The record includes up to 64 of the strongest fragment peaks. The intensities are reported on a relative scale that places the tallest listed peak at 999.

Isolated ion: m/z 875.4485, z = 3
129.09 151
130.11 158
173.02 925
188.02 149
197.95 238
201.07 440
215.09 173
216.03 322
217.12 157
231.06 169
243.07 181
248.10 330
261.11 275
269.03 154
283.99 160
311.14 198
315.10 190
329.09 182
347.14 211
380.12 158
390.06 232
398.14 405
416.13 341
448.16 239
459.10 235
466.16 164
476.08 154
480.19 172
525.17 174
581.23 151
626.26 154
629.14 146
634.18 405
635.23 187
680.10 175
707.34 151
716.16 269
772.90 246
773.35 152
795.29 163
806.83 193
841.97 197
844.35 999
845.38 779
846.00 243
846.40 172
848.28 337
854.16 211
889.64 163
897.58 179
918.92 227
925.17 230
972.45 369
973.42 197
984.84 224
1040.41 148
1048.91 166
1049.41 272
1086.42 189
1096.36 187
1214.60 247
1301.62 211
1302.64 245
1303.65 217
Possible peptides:
1. SLNTLMEEYNQSEIKPLWTVTK - 99%
Mods: none; Chemical formula: C117H186N28O38S; Monoisotopic mass: 2623.3204 Da; Mass error: +1.3 ppm; Intensity explained: 44%; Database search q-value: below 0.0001; Protein's organism: Trichodesmium erythraeum; Order not shown by the fragments: S1-L2, M6-E7, N10-Q11, E13-I14, P16-L17, T21-K22
Peak identities: a2 173.02; b2 201.07; y2-NH3 231.06; y2 248.10; b3 315.10; y3-H2O 329.09; y3 347.14; b4-H2O 398.14; b4 416.13; y4 448.16; y5 634.18; y5+i 635.23; y13²⁺ 772.90; y7 844.35; y14²⁺ 854.16; y15²⁺ 918.92; y8 972.45; y8+i 973.42; y17²⁺ 1048.91; y10 1214.60; y11 1301.62

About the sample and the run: Sample origin: Trichodesmium erythraeum IMS101. enzyme=trypsin. Recorded on Orbitrap Fusion. Fragment tolerance: 0.5 m/z.